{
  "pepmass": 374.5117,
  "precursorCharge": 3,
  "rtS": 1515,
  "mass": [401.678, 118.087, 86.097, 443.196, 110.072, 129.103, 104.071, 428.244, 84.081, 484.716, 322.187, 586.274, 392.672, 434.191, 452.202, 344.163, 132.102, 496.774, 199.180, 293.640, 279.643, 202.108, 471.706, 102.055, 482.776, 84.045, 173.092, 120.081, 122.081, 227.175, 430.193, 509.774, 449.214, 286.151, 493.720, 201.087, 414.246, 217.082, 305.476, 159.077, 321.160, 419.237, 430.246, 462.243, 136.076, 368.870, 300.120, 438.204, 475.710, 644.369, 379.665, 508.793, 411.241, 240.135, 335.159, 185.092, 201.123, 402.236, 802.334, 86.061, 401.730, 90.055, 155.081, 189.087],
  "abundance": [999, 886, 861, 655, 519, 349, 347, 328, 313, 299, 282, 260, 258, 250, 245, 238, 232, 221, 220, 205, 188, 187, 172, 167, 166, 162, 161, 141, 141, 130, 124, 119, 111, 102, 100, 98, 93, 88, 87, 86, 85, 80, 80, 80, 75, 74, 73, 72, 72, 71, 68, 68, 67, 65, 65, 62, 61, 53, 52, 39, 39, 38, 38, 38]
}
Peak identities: 84.045 = E-H2O immonium; 102.055 = E immonium; 110.072 = H immonium; 118.087 = y1; 136.076 = Y immonium; 201.123 = y2-H2O; 286.151 = b2; 293.640 = b4++; 335.159 = b5-H2O++; 344.163 = b5++; 392.672 = b6-H2O++; 401.678 = b6++; 443.196 = b7-H2O++; 449.214 = b3; 452.202 = b7++; 493.720 = b8-H2O++; 586.274 = b4
Hits:
1. REYHTDTTV [near certain]
Modified residues: none | Elemental formula: C47H72N14O18 | Theoretical neutral mass: 1120.5149 Da | Intensity explained: 42% | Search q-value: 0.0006 | Protein: DNA topoisomerase 2-alpha (TOP2A, P11388) | Location: 958-966 | Taxon: Homo sapiens

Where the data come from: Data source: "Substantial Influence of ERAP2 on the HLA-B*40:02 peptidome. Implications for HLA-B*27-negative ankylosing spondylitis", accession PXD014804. Organism of origin: Homo sapiens. The study asks how the aminopeptidase ERAP2 shapes the peptide repertoire presented by HLA-B*40:02, an MHC class I allele linked to ankylosing spondylitis. HLA-B*40:02-bound peptides from wild-type and CRISPR ERAP2-knockout C1R-B*40:02 transfectant cells were compared by label-free quantitative LC-MS/MS, with three independent preparations per cell line. Digestion: none; peptides measured without protease treatment. MS instrument: Q Exactive | fragmentation: HCD.